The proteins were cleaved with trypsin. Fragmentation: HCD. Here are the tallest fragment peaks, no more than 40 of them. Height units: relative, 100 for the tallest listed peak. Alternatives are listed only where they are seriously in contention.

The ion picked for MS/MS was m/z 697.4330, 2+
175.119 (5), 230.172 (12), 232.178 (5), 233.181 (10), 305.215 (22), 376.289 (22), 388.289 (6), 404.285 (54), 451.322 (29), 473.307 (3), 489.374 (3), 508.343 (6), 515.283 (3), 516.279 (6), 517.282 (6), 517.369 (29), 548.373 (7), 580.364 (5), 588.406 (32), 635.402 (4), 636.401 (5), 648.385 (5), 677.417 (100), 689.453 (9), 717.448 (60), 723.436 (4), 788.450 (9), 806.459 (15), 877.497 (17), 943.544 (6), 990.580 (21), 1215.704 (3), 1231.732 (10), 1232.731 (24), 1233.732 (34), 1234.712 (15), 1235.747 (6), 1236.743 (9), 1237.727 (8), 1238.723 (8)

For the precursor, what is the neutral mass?
In daltons, 1392.851, from (m/z − 1.00728) × 2.

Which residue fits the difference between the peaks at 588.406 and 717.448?
The spacing of 129.042 matches glutamate (E), whose residue mass is 129.043.

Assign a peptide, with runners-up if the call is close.
1. [+304.2071]-VLAEPEK[+304.2071]: 0.99

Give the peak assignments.
- 677.42: y(3)
- 717.45: b(4)
- 404.29: b(1)
- 588.41: b(3)
- 517.37: b(2)
- 451.32: y(1)
- 376.29: a(1)
- 305.22: intact tag
- 990.58: y(6)
- 877.50: y(5)
- 806.46: y(4)
- 788.45: y(4)-H2O
- 689.45: a(4)
- 943.54: b(6)
- 580.36: y(2)
- 489.37: a(2)

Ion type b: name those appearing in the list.
b1, b2, b3, b4 and b6.

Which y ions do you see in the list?
y1, y2, y3, y4, y5 and y6.

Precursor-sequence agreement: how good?
Theory gives m/z 697.4310; the error is then +2.9 ppm.